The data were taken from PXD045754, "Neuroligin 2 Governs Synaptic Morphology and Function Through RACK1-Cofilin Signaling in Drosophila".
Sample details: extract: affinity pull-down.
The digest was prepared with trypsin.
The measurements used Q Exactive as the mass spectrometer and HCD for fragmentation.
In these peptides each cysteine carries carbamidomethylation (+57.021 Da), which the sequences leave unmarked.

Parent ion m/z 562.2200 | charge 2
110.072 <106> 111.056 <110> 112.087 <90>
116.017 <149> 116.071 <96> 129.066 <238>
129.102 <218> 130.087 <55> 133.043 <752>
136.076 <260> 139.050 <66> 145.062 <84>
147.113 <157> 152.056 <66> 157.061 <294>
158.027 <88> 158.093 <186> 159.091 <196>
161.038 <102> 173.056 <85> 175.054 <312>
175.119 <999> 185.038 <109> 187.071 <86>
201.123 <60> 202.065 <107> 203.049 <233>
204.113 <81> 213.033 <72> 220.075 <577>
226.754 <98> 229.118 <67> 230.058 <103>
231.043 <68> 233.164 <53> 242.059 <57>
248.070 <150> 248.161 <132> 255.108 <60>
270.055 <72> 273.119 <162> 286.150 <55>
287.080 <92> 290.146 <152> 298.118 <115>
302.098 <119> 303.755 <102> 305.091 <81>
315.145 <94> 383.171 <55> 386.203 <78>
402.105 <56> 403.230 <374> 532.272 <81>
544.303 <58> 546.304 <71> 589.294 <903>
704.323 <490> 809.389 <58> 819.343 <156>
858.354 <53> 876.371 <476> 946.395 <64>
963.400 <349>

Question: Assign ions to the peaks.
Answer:
175.119,y1 +R
290.146,y2 +D
403.230,y3 +L
532.272,y4 +E
589.294,y5 +G
704.323,y6 +D
819.343,y7 +D
876.371,y8 +G
963.400,y9 +S
248.070,b2 +CS
305.091,b3 +G
158.093,y1-NH3
273.119,y2-NH3
386.203,y3-NH3
858.354,y8-H2O
230.058,b2-H2O
287.080,b3-H2O
402.105,b4-H2O
133.043,a1
220.075,a2
145.062,internal SG
173.056,internal GD
187.071,internal GE
201.123,internal LD-CO
229.118,internal LD
302.098,internal DGE
112.087,immonium R-NH3

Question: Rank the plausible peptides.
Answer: CSGDDGELDR (0.99)